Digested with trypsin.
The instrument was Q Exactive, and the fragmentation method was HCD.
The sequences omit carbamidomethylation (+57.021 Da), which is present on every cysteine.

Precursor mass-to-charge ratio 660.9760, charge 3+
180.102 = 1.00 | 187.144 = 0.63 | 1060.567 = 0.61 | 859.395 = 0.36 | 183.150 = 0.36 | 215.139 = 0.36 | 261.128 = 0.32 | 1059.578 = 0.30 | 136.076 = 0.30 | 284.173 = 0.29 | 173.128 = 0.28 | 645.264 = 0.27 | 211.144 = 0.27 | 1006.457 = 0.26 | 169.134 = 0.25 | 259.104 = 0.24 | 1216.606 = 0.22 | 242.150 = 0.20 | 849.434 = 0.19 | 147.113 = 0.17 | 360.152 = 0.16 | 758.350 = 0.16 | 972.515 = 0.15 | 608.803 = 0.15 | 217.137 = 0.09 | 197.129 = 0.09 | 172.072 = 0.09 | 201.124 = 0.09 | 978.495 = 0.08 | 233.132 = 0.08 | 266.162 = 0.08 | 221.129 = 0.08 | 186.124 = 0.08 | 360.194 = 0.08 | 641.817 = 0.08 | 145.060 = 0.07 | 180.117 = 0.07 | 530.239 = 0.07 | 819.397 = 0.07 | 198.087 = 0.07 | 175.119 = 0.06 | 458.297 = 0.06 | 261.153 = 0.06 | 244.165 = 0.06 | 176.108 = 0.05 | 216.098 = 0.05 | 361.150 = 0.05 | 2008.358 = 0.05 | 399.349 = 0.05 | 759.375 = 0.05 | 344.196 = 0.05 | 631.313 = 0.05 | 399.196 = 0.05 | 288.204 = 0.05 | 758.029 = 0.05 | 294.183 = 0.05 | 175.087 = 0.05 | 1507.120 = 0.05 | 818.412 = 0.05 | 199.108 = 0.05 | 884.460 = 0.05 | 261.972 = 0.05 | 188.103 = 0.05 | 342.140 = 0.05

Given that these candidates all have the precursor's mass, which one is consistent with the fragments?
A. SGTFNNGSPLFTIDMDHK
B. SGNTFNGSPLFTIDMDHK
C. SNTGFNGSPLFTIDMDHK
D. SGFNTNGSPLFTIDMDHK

Candidate B. The counts of b and y ions that match are 11 for A, 13 for B, 11 for C and 11 for D.

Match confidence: confident
Fragment matches: 859.40 [y7+]; 284.17 [y2+]; 645.26 [y5+]; 1006.46 [y8+]; 259.10 [b3+]; 1216.61 [y10+]; 147.11 [y1+]; 360.15 [b4+]; 758.35 [y6+]; 608.80 [y10++]; 266.16 [y2-H2O+]; 145.06 [b2+]; 530.24 [y4+]; 399.20 [y3+]; 342.14 [b4-H2O+]